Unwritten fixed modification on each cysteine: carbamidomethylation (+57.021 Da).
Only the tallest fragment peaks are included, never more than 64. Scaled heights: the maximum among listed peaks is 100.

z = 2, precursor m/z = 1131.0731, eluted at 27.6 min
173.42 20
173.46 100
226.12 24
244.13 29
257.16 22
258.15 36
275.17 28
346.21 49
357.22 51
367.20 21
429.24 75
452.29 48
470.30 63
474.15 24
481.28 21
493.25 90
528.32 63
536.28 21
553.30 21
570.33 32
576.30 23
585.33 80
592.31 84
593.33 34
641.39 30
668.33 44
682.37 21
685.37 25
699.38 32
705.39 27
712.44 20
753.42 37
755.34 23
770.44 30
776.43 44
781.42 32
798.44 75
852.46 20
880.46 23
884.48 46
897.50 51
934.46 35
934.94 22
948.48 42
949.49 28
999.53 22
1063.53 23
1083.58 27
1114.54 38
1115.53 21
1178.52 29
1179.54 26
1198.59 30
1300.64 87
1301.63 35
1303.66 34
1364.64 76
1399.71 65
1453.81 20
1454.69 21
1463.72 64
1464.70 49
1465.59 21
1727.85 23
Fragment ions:
m/z 275.17: y2
m/z 346.21: y3
m/z 493.25: y4
m/z 592.31: y5
m/z 705.39: y6
m/z 776.43: y7
m/z 948.48: y9
m/z 1178.52: y11
m/z 1364.64: y13
m/z 1463.72: y14
m/z 357.22: b3
m/z 470.30: b4
m/z 585.33: b5
m/z 798.44: b7
m/z 897.50: b8
m/z 1083.58: b10
m/z 257.16: y2-H2O
m/z 258.15: y2-NH3
m/z 429.24: y4-CH4SO
m/z 528.32: y5-CH4SO
m/z 1114.54: y11-CH4SO
m/z 1300.64: y13-CH4SO
m/z 1399.71: y14-CH4SO
m/z 1727.85: y17-CH4SO
m/z 452.29: b4-H2O
m/z 770.44: a7
Suggested sequence: LDKLDNVVSVDDGDAIVM[Oxidation]AQK - secure, 99%
Precursor mass error: +2.6 ppm | Source protein: Pyridoxal-phosphate dependent protein (srpG2, D5RAF5) | Location: 241-261

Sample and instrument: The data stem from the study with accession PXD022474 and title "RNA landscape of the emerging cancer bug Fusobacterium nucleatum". The sample was prepared from Fusobacterium nucleatum subsp. nucleatum ATCC 23726. Sample conditions: strain: ATCC 23726. Peptides were generated by digestion with trypsin. The peptide ions were fragmented by HCD; the mass spectrometer was Orbitrap Fusion.